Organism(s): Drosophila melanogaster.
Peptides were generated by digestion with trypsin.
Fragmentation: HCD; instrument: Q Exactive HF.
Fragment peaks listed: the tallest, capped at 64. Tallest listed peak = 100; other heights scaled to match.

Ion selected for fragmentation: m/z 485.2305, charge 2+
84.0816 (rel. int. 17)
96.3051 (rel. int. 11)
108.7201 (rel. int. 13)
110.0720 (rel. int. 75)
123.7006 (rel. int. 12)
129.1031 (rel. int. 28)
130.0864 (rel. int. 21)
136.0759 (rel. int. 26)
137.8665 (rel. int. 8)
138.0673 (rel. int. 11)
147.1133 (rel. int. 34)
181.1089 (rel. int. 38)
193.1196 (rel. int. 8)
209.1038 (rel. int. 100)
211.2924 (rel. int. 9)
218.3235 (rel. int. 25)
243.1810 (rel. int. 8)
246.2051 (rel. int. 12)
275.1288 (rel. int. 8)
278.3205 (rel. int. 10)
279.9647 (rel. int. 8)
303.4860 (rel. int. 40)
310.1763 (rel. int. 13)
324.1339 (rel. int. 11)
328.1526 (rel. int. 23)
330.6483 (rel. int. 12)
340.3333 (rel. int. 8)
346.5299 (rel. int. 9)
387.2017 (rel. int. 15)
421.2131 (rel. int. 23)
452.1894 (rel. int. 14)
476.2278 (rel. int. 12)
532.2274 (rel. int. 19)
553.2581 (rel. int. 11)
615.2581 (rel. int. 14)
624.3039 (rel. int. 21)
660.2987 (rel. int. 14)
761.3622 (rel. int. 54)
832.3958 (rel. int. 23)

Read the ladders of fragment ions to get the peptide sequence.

The 2+ precursor at m/z 485.2305 corresponds to a neutral mass of 968.446 Da.

y series, read from the C-terminus, starting from water plus a proton (19.018):
y1 147.1133: +128.0955 = K
y2 310.1763: +163.0630 = Y
y4 553.2581: +243.0818 = a gap (could be D + Q, or E + N, or G + W, in either order)
y5 624.3039: +71.0458 = A
y6 761.3622: +137.0583 = H
y7 832.3958: +71.0336 = A
The whole peptide (MH+) lies 137.06 above the last y ion, matching H

b ladder from the N-terminus, baseline proton = 1.007:
b2 209.1038: +208.0965 = a gap (could be A + H, in either order)
b? 532.2274: +323.1236 = a gap (could be H + W, in either order)
From the end of the b ladder to the whole peptide (MH+, less water): 419.22 = residues left unassigned

Joining the ladders at b 532.2274 and y 553.2581: 115.02 = D
Joining the ladders at b 532.2274 and y 310.1763: 128.06 = Q

Calculated mass 968.446 Da; matched peptide HAHADQYK.

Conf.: 0.99
Matched peaks: 84.0816 (imm K-NH3), 110.0720 (imm H), 129.1031 (y1-H2O), 130.0864 (y1-NH3), 136.0759 (imm Y), 147.1133 (y1), 181.1089 (a2), 209.1038 (b2), 310.1763 (y2), 324.1339 (int(HAD)), 328.1526 (b3-H2O), 330.6483 (b6 2+), 421.2131 (y3-NH3), 452.1894 (int(HADQ)), 476.2278 (parent-H2O 2+), 532.2274 (b5), 553.2581 (y4), 624.3039 (y5), 761.3622 (y6), 832.3958 (y7)